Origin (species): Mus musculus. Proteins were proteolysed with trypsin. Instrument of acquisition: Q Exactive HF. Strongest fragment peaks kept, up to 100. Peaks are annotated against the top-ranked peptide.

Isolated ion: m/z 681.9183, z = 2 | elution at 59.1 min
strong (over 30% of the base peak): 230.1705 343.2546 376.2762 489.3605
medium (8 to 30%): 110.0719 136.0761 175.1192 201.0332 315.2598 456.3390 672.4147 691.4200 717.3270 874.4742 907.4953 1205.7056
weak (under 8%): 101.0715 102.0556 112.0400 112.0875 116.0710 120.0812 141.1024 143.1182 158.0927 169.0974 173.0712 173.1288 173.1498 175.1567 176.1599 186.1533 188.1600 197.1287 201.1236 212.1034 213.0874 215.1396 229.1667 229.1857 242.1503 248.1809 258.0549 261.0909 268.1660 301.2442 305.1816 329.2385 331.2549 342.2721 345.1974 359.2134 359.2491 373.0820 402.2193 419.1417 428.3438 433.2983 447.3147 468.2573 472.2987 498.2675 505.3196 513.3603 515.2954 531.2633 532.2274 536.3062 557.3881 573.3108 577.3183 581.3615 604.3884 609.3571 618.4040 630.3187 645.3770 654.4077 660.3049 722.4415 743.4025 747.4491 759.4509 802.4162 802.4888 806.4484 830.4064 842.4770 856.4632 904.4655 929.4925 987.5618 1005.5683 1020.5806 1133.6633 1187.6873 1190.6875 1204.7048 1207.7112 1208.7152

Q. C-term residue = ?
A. Lysine (K)

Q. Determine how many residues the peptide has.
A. It contains 8 residues.

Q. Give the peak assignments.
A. 376.2762 y1+ | 489.3605 y2+ | 604.3884 y3+ | 691.4200 y4+ | 806.4484 y5+ | 907.4953 y6+ | 1020.5806 y7+ | 343.2546 b1+ | 456.3390 b2+ | 557.3881 b3+ | 672.4147 b4+ | 759.4509 b5+ | 874.4742 b6+ | 987.5618 b7+ | 359.2491 y1-NH3+ | 654.4077 b4-H2O+ | 856.4632 b6-H2O+ | 315.2598 a1+ | 428.3438 a2+ | 419.1417 TDSD internal | 230.1705 intact tag

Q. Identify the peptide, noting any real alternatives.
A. [TMT6plex]-LLTDSDLK[TMT6plex]
Reliability: 99%